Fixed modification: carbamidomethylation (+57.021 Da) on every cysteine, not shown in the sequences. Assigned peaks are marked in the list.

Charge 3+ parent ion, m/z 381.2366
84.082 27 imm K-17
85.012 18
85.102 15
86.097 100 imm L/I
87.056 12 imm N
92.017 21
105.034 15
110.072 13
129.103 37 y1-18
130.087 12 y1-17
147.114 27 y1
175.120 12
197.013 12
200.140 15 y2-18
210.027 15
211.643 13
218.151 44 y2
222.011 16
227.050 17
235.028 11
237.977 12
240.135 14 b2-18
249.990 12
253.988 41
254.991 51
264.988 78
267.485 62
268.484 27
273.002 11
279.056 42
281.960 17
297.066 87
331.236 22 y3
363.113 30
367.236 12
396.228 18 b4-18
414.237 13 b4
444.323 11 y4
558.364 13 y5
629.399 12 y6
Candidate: EKGVVANLIAK
Confidence in the match: firm
PTMs: none
Molecular formula: C51H92N14O15
Monoisotopic mass: 1140.6867 Da
Mass error: +1.1 ppm
Precursor neutral mass: 1140.688 Da
Residues whose order the peaks leave open: E1-V4

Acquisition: Proteins were cut into peptides with trypsin. Tandem mass spectra were obtained on Q Exactive.